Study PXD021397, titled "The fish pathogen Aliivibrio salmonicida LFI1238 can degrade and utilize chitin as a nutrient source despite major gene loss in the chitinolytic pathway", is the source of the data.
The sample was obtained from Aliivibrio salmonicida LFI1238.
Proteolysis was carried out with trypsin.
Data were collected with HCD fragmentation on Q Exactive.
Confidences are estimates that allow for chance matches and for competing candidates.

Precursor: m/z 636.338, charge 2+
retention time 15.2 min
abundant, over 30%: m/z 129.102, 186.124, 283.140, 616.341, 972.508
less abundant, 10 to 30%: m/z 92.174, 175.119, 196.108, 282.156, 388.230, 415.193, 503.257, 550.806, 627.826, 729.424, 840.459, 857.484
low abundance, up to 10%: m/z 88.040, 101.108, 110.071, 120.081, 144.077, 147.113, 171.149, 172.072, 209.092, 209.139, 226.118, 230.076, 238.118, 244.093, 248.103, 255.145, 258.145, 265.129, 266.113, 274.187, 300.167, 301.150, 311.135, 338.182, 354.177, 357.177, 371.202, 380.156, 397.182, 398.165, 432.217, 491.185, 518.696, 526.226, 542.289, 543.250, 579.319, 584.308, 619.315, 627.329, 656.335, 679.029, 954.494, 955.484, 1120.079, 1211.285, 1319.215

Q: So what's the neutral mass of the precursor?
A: That works out to 1270.661 Da: (m/z − 1.00728) × 2.

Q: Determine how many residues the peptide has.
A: Length: 11 residues.

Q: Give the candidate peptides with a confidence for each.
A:
1) NGKDQIIDNVR [very strong]

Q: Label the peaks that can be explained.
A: imm(D) at 88.040, imm(K) at 101.108, a2 at 144.077, b2 at 172.072, y1 at 175.119, GK internal at 186.124, DN internal at 230.076, DQ internal at 244.093, y2 at 274.187, b3-H2O at 282.156, b3-NH3 at 283.140, b3 at 300.167, GKD internal at 301.150, DQI internal at 357.177, y3-NH3 at 371.202, y3 at 388.230, b4-H2O at 397.182, b4-NH3 at 398.165, b4 at 415.193, y4 at 503.257, b5-NH3 at 526.226, y9-NH3(2+) at 542.289, b5 at 543.250, y9(2+) at 550.806, y10(2+) at 579.319, y5 at 616.341, parent-H2O(2+) at 627.329, parent-NH3(2+) at 627.826, b6 at 656.335, y6 at 729.424, y7-NH3 at 840.459, y7 at 857.484, y8-H2O at 954.494, y8-NH3 at 955.484, y8 at 972.508

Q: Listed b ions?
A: b2, b3, b4, b5 and b6.